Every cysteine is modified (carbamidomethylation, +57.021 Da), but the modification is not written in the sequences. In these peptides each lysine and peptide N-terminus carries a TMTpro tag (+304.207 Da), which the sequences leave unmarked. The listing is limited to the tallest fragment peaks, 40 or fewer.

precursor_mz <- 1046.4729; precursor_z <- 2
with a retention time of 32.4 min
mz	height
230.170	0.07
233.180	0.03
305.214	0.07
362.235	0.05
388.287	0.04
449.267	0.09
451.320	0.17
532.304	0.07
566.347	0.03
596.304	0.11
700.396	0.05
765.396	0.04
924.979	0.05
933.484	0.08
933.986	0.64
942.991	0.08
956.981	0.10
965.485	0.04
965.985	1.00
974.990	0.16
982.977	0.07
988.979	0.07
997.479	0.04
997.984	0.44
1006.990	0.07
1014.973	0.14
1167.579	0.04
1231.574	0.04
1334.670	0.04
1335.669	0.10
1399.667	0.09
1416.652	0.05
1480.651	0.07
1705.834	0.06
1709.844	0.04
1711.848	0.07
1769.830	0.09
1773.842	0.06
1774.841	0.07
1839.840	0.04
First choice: GSM(+15.99)PAYS(+79.97)GNNM(+15.99)DK
Confidence: favoured, 70%
Lower-ranked matches: GSM(+15.99)PAY(+79.97)SGNNM(+15.99)DK (outside chance, 15%)
Localization is not certain.
Protein: Plasma membrane ascorbate-dependent reductase CYBRD1 (CYBRD1, Q53TN4)
Matched peaks (best match): 305.214: tag ion, 362.235: b1, 449.267: b2, 451.320: y1, 532.304: b3-CH4SO, 566.347: y2, 596.304: b3, 700.396: b5-CH4SO, 997.479: prec-H3PO4^2+

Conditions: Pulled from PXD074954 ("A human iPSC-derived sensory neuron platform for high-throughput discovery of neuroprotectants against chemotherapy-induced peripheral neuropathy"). The specimen is from Homo sapiens. Recorded for this sample: run type: fraction series; extract: Fe-NTA phosphopeptide enrichment; fraction: 10. The proteins had been digested by trypsin. These are HCD spectra acquired on Orbitrap Ascend.